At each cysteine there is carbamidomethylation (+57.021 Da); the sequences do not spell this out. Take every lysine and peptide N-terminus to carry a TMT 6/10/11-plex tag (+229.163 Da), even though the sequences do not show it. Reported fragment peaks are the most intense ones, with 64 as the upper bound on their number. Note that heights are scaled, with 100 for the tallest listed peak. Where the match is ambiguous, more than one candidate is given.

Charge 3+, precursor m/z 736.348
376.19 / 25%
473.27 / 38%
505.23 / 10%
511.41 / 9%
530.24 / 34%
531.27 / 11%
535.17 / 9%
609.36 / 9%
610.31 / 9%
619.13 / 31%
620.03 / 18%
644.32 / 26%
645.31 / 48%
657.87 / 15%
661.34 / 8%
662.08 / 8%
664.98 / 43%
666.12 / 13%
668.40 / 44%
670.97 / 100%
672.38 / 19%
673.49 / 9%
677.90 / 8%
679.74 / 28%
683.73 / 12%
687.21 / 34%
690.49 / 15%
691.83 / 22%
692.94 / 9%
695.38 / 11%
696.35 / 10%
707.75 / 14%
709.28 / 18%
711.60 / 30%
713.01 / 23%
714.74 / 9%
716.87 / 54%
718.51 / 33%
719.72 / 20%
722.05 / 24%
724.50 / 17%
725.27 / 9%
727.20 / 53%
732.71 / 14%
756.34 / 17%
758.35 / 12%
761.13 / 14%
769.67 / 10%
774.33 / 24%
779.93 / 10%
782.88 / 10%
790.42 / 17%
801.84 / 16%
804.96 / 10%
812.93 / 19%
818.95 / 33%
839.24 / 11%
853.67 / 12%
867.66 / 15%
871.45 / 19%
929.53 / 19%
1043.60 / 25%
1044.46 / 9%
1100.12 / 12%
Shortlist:
- DSVINLS(ph)ES(ph)VEDGPK 98%
Mods: phosphorylation on S7 and phosphorylation on S9 | Share of listed intensity explained: 21% | Cleavages seen: 8 of 14
Fragment assignments:
376.19	y1
473.27	y2
530.24	y3
644.32	b4
645.31	y4
756.34	y5-H2O
758.35	b5
774.33	y5
818.95	b13-H3PO4++
871.45	b6

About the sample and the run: Sample from Homo sapiens. Conditions of this sample: material: liver biopsy; clinical group: chronic hepatitis C virus infection; treatment: before and after direct-acting antiviral therapy mixed in TMT plex. Instrument | Orbitrap Fusion. Fragment m/z values are accurate only to about 0.5.